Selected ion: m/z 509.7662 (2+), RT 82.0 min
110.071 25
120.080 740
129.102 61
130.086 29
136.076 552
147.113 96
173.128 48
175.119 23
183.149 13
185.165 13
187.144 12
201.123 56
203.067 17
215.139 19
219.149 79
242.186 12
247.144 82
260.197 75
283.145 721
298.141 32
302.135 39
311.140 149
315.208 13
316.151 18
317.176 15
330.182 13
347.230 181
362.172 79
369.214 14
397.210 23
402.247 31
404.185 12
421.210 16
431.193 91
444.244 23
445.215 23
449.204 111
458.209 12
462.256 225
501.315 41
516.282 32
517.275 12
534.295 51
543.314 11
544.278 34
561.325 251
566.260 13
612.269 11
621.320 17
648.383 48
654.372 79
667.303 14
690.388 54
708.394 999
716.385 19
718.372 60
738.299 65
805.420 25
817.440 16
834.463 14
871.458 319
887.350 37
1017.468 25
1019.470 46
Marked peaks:
mz,ion
120.08,immonium F
129.10,y1-H2O
130.09,y1-NH3
136.08,immonium Y
147.11,y1
173.13,int. SL-CO
201.12,int. SL
203.07,int. DS
219.15,int. FV-CO
242.19,y2-H2O
247.14,int. FV
260.20,y2
283.15,a2
298.14,int. DSL-H2O
302.14,int. VDS
311.14,b2
316.15,int. DSL
347.23,y3
362.17,int. FVD
444.24,y4-H2O
449.20,int. FVDS
458.21,b3
462.26,y4
543.31,y5-H2O
561.33,y5
690.39,y6-H2O
708.39,y6
871.46,y7
Top hit: FYFVDSLK (confidence 0.99)
Mods: none
Precursor mass error: +0.7 ppm
Intensity explained: 83%
Order taken from the database: none

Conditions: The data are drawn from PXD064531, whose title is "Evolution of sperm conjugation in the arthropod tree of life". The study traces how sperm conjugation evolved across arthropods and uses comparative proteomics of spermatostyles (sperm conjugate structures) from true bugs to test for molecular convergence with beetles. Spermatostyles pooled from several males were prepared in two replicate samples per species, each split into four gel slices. Sample conditions: organism: Cuerna striata; material: spermatostyles (pooled from several males); extract: SDS-PAGE gel slice, in-gel tryptic digest; fraction: gel slice 3. The enzyme used for digestion was trypsin. The mass spectrometer used for acquisition was Orbitrap Fusion Lumos.